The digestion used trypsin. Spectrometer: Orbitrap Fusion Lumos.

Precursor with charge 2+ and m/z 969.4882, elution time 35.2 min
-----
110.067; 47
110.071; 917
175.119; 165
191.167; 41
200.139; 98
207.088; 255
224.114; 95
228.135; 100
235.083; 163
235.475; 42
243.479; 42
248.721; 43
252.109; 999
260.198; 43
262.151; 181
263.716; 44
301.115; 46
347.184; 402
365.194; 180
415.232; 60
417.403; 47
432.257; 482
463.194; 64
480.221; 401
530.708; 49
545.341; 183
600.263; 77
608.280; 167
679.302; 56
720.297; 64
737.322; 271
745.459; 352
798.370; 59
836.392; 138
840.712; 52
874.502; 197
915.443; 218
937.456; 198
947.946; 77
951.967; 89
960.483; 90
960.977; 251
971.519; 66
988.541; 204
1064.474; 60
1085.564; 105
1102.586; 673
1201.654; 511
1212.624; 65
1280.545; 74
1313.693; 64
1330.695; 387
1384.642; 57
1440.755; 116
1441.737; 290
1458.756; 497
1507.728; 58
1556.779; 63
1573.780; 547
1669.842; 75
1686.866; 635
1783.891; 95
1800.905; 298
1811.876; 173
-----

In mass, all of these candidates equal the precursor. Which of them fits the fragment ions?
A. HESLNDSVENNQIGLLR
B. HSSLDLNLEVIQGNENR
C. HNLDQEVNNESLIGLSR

Answer: C

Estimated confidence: 99%
Annotated peaks: 110.07 = immonium H, 175.12 = y1, 200.14 = int(NL-CO), 224.11 = a2, 228.14 = int(NL), 235.08 = b2-NH3, 252.11 = b2, 262.15 = y2, 347.18 = b3-H2O, 365.19 = b3, 415.23 = y4-NH3, 432.26 = y4, 463.19 = b4-NH3, 480.22 = b4, 545.34 = y5, 608.28 = b5, 720.30 = b6-NH3, 737.32 = b6, 745.46 = y7, 836.39 = b7, 874.50 = y8, 960.48 = precursor-H2O²⁺, 960.98 = precursor-NH3²⁺, 971.52 = y9-NH3, 988.54 = y9, 1064.47 = b9, 1085.56 = y10-NH3, 1102.59 = y10, 1201.65 = y11, 1280.55 = b11, 1330.70 = y12, 1440.76 = y13-H2O, 1441.74 = y13-NH3, 1458.76 = y13, 1573.78 = y14, 1669.84 = y15-NH3, 1686.87 = y15, 1783.89 = y16-NH3, 1800.91 = y16